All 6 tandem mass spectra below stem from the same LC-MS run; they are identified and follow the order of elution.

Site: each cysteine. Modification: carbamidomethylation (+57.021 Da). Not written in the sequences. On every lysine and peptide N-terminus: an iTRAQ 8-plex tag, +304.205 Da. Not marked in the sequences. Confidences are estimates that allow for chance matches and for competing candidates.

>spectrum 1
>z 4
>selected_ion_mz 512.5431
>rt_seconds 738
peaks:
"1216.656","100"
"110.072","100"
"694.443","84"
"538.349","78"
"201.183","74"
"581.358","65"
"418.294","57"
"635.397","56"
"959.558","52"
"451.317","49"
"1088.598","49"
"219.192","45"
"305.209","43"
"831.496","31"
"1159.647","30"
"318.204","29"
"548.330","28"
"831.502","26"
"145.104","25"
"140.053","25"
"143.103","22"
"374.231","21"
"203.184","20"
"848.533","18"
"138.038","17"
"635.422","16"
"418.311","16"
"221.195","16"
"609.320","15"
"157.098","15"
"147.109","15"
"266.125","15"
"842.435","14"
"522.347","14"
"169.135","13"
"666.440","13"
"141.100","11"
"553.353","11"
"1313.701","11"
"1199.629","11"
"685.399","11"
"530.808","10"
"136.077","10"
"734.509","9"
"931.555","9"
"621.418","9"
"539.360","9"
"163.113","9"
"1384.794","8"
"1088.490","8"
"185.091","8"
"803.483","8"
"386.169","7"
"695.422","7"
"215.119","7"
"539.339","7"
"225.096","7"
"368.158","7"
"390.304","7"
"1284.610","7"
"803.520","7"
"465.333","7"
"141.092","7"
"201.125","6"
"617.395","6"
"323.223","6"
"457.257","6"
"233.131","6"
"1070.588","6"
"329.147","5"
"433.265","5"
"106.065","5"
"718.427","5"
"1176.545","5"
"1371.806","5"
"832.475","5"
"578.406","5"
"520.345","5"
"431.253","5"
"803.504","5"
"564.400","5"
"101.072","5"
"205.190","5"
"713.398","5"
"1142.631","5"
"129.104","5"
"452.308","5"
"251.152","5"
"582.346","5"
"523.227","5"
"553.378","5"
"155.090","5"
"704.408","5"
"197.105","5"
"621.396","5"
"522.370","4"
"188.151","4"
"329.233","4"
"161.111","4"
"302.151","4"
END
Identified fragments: 101.072 -> immonium Q, 110.072 -> immonium H, 136.077 -> immonium Y, 157.098 -> internal-PS-28, 185.091 -> internal-PS, 266.125 -> internal-HQ, 305.209 -> cleaved tag, 318.204 -> y3^2, 329.147 -> internal-QEA, 390.304 -> a1, 418.294 -> b1, 451.317 -> y1, 520.345 -> y2-18, 538.349 -> y2, 581.358 -> b2, 617.395 -> y3-18, 635.397 -> y3, 666.440 -> a3, 694.443 -> b3, 803.504 -> a4, 831.502 -> b4, 959.558 -> b5, 1070.588 -> b6-18, 1088.598 -> b6, 1159.647 -> b7, 1199.629 -> b8-17, 1216.656 -> b8, 1313.701 -> b9
Call: IYLHQEAGPVPSK (very strong)
Precursor mass error: -14.2 ppm
Source protein: Major facilitator superfamily (MFS) profile domain-containing protein (Ahy_A08g037780, A0A445BRW9)

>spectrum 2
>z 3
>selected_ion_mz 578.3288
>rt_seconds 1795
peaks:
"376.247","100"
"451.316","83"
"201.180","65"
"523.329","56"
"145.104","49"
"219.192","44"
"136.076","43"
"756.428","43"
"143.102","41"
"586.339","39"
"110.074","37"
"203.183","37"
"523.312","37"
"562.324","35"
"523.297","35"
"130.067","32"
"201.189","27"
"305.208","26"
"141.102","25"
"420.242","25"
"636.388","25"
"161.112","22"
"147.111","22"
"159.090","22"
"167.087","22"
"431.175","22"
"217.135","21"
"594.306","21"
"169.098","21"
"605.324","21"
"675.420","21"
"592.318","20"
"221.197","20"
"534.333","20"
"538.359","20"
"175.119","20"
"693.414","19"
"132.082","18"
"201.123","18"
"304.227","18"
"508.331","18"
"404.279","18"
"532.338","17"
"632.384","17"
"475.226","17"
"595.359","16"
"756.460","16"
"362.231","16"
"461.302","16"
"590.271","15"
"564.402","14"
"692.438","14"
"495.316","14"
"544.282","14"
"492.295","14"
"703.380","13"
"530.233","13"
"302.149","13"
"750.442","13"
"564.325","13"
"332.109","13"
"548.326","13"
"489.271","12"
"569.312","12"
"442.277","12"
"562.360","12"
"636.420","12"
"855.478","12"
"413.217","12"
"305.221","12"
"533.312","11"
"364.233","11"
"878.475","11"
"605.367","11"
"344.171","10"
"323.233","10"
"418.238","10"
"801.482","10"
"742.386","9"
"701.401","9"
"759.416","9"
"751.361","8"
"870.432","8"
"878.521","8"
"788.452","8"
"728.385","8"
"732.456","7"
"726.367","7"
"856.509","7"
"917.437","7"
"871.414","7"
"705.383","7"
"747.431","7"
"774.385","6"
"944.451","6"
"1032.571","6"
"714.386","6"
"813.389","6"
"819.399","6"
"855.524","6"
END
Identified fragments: 175.119 -> y1, 302.149 -> y3-17, 376.247 -> b1, 418.238 -> y4, 489.271 -> y5, 492.295 -> y10^2, 495.316 -> a2, 523.312 -> b2, 569.312 -> y6-17, 586.339 -> y6, 636.388 -> b3, 750.442 -> b4, 756.428 -> y8, 878.521 -> b5
Call: AFLNQVGLPAVSGR (very strong)
Precursor mass error: -16.9 ppm

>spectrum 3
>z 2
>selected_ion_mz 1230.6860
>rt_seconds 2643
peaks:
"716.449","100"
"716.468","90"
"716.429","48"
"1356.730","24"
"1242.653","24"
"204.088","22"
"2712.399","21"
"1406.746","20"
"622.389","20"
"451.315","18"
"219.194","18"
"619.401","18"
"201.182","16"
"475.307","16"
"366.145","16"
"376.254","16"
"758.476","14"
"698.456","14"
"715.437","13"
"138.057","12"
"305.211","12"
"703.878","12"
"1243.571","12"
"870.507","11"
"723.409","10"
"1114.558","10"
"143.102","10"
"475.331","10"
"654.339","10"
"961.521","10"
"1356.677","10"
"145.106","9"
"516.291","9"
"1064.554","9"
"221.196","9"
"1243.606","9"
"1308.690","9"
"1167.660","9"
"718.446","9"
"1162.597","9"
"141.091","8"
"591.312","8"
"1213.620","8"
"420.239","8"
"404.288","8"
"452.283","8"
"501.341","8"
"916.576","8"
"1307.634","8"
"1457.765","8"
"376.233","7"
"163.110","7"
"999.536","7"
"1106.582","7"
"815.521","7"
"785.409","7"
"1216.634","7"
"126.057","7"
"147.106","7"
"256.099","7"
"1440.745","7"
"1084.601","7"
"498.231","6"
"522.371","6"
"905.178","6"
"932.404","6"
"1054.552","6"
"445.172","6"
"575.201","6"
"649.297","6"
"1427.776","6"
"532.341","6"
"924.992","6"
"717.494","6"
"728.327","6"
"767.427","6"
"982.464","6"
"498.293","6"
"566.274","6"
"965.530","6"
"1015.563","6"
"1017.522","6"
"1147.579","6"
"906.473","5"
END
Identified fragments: 305.211 -> cleaved tag, 376.254 -> b1, 451.315 -> y1, 475.307 -> b2, 619.401 -> y3, 622.389 -> b3, 716.468 -> y4, 815.521 -> y5, 870.507 -> b5, 916.576 -> y6, 999.536 -> b6, 1114.558 -> b7, 1243.606 -> b8, 1356.677 -> b9, 1457.765 -> b10
Call: AVFTFEDEITSTVPPAK (very strong)
Precursor mass error: +6.7 ppm

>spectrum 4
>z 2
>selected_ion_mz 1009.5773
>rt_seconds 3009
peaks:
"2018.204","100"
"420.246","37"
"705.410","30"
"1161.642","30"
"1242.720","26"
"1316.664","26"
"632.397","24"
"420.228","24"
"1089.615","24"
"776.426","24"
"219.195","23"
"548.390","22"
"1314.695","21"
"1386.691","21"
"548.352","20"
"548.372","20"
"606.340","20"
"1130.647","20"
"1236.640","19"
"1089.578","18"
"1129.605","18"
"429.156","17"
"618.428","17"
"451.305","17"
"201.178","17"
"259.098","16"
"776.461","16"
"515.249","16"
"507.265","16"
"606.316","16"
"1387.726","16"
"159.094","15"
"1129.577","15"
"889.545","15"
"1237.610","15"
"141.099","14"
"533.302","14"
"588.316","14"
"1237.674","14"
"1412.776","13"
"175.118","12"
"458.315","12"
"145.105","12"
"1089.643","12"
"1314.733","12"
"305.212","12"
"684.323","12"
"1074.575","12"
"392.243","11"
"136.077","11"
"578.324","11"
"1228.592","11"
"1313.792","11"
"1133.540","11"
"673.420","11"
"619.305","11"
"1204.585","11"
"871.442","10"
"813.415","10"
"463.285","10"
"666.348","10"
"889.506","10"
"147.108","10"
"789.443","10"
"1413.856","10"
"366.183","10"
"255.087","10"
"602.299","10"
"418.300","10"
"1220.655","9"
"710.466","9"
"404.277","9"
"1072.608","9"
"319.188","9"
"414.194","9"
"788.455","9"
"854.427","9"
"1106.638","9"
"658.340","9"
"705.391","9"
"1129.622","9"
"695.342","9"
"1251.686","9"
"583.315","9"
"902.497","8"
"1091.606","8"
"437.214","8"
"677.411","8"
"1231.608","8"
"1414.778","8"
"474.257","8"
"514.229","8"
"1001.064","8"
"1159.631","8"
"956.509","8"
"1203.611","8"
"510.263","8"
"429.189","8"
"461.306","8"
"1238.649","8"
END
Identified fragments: 159.094 -> immonium W, 175.118 -> y1, 305.212 -> cleaved tag, 392.243 -> a1, 420.246 -> b1, 458.315 -> y4, 507.265 -> b2, 606.340 -> b3, 677.411 -> a4, 705.410 -> b4, 776.461 -> b5, 889.545 -> b6, 1001.064 -> precursor-17^2, 1072.608 -> y10, 1129.605 -> y11, 1161.642 -> b10, 1242.720 -> y12, 1412.776 -> y14
Call: DSVVALGGASWNVLLGR (very strong)
Precursor mass error: +6.8 ppm

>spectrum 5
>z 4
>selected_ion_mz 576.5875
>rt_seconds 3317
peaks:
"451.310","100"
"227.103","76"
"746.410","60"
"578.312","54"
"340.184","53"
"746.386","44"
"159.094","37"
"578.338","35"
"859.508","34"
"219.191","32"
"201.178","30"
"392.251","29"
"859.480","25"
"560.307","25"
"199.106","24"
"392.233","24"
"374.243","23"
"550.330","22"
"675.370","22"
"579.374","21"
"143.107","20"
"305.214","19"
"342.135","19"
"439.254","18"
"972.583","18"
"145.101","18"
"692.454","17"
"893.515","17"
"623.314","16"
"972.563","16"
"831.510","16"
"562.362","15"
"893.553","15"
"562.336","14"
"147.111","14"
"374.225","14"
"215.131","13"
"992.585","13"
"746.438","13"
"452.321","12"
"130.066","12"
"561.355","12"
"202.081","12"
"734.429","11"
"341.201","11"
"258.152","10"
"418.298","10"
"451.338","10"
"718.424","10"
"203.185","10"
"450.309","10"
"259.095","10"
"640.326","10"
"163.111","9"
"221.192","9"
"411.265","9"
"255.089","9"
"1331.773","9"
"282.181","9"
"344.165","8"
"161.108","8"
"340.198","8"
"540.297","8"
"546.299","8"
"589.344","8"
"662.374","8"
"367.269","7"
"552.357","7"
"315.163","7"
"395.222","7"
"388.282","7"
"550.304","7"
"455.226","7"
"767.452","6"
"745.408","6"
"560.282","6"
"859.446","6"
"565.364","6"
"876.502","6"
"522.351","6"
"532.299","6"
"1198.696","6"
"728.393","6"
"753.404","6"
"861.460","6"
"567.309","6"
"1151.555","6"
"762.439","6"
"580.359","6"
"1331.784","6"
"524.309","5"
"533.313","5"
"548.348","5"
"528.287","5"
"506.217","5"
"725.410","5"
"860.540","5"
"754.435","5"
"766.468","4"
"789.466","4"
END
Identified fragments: 159.094 -> immonium W, 282.181 -> internal-PAL, 305.214 -> cleaved tag, 315.163 -> internal-SNL, 340.184 -> internal-LPE, 392.251 -> b1, 439.254 -> internal-PELV, 451.310 -> y1, 550.330 -> a2, 560.307 -> b2-18, 579.374 -> y2, 640.326 -> internal-PELVSN, 675.370 -> b3, 692.454 -> y3, 728.393 -> b4-18, 746.410 -> b4, 789.466 -> y4-17, 859.508 -> b5, 876.502 -> y5-17, 893.553 -> y5, 972.583 -> b6, 992.585 -> y6, 1198.696 -> b8, 1331.784 -> y9
Call: SWPALLPELVSNLQK (very strong)
Precursor mass error: -13.1 ppm

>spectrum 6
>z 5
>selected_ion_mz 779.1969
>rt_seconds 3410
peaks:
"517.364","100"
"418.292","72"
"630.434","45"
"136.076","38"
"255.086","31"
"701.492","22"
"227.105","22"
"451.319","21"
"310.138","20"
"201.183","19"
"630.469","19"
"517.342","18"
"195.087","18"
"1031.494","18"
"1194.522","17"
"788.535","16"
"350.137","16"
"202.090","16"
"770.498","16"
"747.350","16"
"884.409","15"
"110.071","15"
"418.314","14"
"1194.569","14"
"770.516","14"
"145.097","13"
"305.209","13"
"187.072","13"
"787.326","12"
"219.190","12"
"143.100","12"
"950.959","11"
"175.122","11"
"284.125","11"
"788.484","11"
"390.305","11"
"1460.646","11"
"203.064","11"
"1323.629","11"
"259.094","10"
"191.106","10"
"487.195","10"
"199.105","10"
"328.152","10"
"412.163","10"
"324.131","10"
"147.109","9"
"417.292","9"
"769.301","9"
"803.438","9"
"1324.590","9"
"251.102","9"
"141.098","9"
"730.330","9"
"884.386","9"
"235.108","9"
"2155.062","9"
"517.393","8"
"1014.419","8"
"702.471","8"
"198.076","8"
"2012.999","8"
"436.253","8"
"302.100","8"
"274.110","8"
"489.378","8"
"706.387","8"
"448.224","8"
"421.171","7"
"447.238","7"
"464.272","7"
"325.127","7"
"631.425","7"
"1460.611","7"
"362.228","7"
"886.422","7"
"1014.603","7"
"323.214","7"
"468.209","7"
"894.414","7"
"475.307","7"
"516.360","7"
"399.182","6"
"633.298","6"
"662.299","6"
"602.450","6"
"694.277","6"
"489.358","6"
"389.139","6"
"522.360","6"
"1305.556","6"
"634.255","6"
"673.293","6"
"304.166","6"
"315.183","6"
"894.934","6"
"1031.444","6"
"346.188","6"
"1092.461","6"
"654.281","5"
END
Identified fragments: 110.071 -> immonium H, 136.076 -> immonium Y, 175.122 -> y1, 310.138 -> internal-PET-18, 324.131 -> internal-GHE, 328.152 -> internal-PET, 346.188 -> y3, 350.137 -> internal-ADY, 390.305 -> a1, 418.292 -> b1, 421.171 -> internal-ADYA, 447.238 -> y4, 487.195 -> internal-GHEY, 489.378 -> a2, 517.364 -> b2, 602.450 -> a3, 633.298 -> y5, 662.299 -> y10^2, 701.492 -> b4, 730.330 -> y6-17, 747.350 -> y6, 770.516 -> b5-18, 884.409 -> y7, 1014.603 -> b7, 1031.494 -> y8, 1194.522 -> y9, 1305.556 -> y10-18, 1460.646 -> y11, 2012.999 -> y17, 2155.062 -> y19
Call: LVLASPETASDADYAAILGVIGHEYFHNWTGNR (very strong)
Precursor mass error: -1.4 ppm
Source protein: Puromycin-sensitive aminopeptidase (Ahy_A03g012627, A0A445DU18)

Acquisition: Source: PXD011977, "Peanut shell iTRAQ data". The biological material was derived from Arachis hypogaea. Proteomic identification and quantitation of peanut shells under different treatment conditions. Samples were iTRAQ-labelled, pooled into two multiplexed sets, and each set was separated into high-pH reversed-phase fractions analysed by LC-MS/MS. Experimental condition: run type: fraction series; material: shell; extract: high-pH reversed-phase peptide fraction; itraq channels: mixed treatment conditions. Protease: trypsin. Mass spectrometer: TripleTOF 5600.